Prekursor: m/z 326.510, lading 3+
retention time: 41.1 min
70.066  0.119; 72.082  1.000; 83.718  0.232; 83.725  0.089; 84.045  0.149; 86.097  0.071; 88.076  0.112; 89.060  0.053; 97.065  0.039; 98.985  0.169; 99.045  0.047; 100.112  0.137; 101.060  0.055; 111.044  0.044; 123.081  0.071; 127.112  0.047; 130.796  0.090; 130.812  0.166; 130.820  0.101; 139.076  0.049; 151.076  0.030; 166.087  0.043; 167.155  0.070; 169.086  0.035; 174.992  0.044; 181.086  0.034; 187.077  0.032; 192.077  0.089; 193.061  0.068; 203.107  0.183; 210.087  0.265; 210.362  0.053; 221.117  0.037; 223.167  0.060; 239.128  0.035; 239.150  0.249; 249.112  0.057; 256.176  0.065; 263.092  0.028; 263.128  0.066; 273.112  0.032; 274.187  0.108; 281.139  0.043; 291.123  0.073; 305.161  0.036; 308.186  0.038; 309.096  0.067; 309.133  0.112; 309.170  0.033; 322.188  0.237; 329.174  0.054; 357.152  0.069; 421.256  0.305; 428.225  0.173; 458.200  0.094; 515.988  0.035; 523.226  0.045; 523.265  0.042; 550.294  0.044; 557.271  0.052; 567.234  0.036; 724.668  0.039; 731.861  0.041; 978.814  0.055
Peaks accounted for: 72.082 is V immonium, 84.045 is E-H2O immonium, 166.087 is y1, 239.150 is b2-NH3, 256.176 is b2, 305.161 is y2-NH3, 322.188 is y2, 421.256 is y3, 428.225 is b4, 458.200 is int. RDGE, 550.294 is y4, 557.271 is b5
Best hit: VRDGEVRF (0.99)
Modified residues: none | Molecular formula: C42H68N14O13 | Calculated mass: 976.5090 Da | Backbone bonds with an ion: 5 of 7 | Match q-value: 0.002 | Protein: Stromal cell-derived factor 2 (SDF2, Q99470) | Precursor neutral mass: 976.508 Da

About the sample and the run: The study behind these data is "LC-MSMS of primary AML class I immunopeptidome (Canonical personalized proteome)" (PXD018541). In terms of species, the sample is from Homo sapiens. Conditions of this sample: material: leukemic blasts; clinical group: acute myeloid leukemia; extract: MHC class I peptides. The analysis was done without digesting the sample with a protease. Analysis was carried out on Q Exactive HF.